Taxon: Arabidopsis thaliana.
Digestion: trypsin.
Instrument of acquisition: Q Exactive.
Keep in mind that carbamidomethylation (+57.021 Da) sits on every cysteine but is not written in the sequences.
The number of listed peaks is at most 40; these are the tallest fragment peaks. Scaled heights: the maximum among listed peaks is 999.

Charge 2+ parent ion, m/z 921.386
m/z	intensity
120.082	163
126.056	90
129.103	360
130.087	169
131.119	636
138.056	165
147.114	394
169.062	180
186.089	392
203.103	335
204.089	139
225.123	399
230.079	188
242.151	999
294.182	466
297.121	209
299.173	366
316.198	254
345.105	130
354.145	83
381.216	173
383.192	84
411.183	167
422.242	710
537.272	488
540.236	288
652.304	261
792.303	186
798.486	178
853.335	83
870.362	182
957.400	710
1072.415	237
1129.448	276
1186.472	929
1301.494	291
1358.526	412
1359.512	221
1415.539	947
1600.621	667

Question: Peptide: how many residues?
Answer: Peptide length = 18 residues.

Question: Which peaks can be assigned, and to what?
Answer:
120.082: F immonium
129.103: y1-18
130.087: y1-17
147.114: y1
186.089: internal-QG
225.123: b2-17
230.079: internal-GGD
242.151: b2
294.182: y2
299.173: b3
345.105: internal-DGGD
422.242: y4
537.272: y5
652.304: y6
792.303: y16-17^2
853.335: y7-17
870.362: y7
957.400: y8
1072.415: y9
1129.448: y10
1186.472: y11
1301.494: y12
1358.526: y13
1415.539: y14
1600.621: y16

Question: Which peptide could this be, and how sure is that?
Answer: {"LQGQGGDGGDSW(+31.99)DDGAFK": "high"}

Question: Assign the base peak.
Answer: What appears at m/z 242.151 is b2, namely the first 2 residues (LQ), charge 1+.

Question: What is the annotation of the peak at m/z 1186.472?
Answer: m/z 1186.472 corresponds to y11, i.e. the last 11 residues (GGDSWDDGAFK), charge 1+.